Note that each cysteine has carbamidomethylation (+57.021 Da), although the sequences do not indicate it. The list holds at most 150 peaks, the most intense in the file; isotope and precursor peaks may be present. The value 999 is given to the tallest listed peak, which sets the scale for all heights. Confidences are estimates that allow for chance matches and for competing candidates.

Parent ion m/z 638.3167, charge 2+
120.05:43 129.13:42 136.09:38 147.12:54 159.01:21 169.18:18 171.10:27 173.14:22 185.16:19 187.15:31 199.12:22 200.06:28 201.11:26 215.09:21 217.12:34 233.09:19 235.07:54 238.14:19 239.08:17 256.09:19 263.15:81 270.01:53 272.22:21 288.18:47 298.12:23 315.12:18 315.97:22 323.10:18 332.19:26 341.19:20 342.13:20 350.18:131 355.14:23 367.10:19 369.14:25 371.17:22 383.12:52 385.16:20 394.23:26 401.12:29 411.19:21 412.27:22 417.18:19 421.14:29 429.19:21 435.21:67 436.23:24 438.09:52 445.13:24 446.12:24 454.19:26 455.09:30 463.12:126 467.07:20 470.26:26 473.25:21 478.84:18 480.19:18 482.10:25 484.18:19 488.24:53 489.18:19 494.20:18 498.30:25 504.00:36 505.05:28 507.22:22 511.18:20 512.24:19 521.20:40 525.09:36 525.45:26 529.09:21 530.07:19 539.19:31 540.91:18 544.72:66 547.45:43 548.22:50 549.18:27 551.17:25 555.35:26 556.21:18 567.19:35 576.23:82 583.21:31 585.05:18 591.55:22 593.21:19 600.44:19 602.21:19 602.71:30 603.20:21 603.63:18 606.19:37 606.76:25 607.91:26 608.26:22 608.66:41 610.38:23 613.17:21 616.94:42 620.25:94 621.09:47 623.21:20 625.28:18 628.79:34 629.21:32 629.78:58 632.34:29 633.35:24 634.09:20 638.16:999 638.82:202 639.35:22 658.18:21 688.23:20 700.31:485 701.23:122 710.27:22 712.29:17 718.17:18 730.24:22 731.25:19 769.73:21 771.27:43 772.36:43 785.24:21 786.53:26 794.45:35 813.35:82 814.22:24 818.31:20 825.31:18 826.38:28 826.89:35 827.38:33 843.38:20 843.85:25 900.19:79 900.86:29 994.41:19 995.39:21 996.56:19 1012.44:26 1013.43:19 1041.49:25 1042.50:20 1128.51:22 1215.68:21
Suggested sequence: M(+15.99)SDLIPDEALR
Posterior probability: 99%
Modifications: oxidation on M1
Calculated monoisotopic mass: 1274.6177 Da
Explained intensity: 25%
Bonds covered: 7 of 10
Source protein: E3 SUMO-protein ligase NSE2 (Nsmce2, Q91VT1)
Residues: 222-232
Protein's organism: Mus musculus
Observed mass: 1274.619 Da
Peaks accounted for: 700.31 is y6 | 350.18 is b3 | 463.12 is b4 | 701.23 is y6 iso1 | 576.23 is b5 | 813.35 is y7 | 435.21 is a4 | 235.07 is b2 | 488.24 is y4 | 548.22 is a5 | 288.18 is y2 | 120.05 is a1 | 521.20 is y9^2 | 217.12 is b2-H2O | 470.26 is y4-H2O | 1041.49 is y9 | 445.13 is b4-H2O | 814.22 is y7 iso1 | 1128.51 is y10 | 341.19 is y3-H2O | 1042.50 is y9 iso1 | 489.18 is y4 iso1

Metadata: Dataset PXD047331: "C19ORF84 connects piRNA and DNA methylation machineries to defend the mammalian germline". The sample is from Mus musculus. Protein cleavage by trypsin. MS instrument: Orbitrap Fusion Lumos | fragmentation: HCD. Expect fragment mass errors of up to 0.5 m/z.